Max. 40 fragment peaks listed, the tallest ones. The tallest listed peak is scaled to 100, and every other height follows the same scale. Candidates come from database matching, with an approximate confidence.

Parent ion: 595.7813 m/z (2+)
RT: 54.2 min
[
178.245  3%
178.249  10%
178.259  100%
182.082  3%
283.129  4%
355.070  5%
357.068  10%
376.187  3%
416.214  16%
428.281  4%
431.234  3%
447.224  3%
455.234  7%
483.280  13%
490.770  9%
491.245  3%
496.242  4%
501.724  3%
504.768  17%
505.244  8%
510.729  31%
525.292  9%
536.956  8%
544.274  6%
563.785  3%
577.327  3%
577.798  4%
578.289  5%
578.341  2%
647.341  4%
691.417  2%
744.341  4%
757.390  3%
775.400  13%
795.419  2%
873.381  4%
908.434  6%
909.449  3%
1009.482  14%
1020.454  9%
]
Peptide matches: {"AVFEKM[+15.9949]WTY": "firm"}
Elemental formula: C57H79N11O15S | Monoisotopic mass: 1189.5478 Da | Intensity explained: 28% | Bonds covered: 5 of 8 | Source protein: Glutamate receptor 1 (GRIA1, P42261) | Position in protein: 679-687 | Taxon: Homo sapiens | Precursor neutral mass: 1189.548 Da | Residues whose order the peaks leave open: A1-V2, K5-W7
Peak assignments:
[
178.245  3% [none]
178.249  10% [none]
178.259  100% [none]
182.082  3% [y1]
283.129  4% [y2]
355.070  5% [none]
357.068  10% [none]
376.187  3% [int. VFE]
416.214  16% [none]
428.281  4% [none]
431.234  3% [none]
447.224  3% [b4]
455.234  7% [none]
483.280  13% [none]
490.770  9% [none]
491.245  3% [none]
496.242  4% [b8-H2O^2]
501.724  3% [y7-H2O^2]
504.768  17% [none]
505.244  8% [b8^2]
510.729  31% [y7^2]
525.292  9% [none]
536.956  8% [none]
544.274  6% [none]
563.785  3% [p-CH4SO^2]
577.327  3% [none]
577.798  4% [none]
578.289  5% [none]
578.341  2% [none]
647.341  4% [none]
691.417  2% [none]
744.341  4% [y5]
757.390  3% [none]
775.400  13% [none]
795.419  2% [none]
873.381  4% [y6]
908.434  6% [b7]
909.449  3% [none]
1009.482  14% [b8]
1020.454  9% [y7]
]

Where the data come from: The sample originates from Homo sapiens. Recorded for this sample: material: brain tumor tissue; clinical group: medulloblastoma; extract: HLA class I immunoprecipitation (W6/32). The peptides went into the measurement without being digested by a protease. Fragmentation was carried out by CID, with Orbitrap Fusion Lumos as the instrument.